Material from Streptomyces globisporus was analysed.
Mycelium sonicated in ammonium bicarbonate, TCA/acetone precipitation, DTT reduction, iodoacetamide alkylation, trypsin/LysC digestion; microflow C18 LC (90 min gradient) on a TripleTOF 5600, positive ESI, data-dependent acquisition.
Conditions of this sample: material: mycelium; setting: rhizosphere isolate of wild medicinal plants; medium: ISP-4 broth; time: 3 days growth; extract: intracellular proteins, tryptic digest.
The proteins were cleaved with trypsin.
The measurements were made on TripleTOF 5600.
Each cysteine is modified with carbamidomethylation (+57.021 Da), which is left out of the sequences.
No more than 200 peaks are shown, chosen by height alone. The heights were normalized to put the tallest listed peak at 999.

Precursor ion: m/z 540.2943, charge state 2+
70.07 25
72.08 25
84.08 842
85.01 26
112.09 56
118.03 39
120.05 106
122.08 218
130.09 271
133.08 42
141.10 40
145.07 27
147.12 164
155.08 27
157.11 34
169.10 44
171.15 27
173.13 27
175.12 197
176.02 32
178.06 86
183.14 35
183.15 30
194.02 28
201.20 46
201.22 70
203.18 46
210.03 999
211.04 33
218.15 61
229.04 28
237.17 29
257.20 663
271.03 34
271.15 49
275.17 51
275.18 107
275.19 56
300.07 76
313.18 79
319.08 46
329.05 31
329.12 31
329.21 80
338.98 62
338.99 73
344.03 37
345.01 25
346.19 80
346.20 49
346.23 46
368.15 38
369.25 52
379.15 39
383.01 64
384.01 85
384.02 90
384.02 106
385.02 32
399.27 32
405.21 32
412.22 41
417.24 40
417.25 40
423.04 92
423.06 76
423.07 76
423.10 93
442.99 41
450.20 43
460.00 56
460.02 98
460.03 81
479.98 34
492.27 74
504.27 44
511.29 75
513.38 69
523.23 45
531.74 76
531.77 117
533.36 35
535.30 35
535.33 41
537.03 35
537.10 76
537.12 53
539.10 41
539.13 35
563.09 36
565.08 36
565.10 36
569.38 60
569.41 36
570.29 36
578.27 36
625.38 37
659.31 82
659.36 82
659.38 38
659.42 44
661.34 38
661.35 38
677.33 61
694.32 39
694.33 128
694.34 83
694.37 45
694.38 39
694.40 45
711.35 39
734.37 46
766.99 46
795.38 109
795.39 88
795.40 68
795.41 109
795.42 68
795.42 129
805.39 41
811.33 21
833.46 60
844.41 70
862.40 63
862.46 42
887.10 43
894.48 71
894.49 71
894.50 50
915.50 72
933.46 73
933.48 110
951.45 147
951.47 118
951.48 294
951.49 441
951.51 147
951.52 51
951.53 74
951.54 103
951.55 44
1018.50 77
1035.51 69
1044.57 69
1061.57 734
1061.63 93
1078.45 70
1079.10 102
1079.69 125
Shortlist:
1. KGVTYNAAGAK | 99%
Calculated monoisotopic mass: 1078.5771 Da; Explained intensity: 24%; Bond coverage: 9 of 10
Matched peaks: 147.12: y1 | 218.15: y2 | 275.17: y3 | 346.20: y4 | 417.24: y5 | 694.34: y7 | 795.40: y8 | 894.48: y9 | 951.49: y10 | 862.46: b9 | 933.48: b10 | 130.09: y1-NH3 | 677.33: y7-NH3 | 169.10: b2-NH3 | 844.41: b9-H2O | 257.20: a3 | 72.08: imm. V | 84.08: imm. K-NH3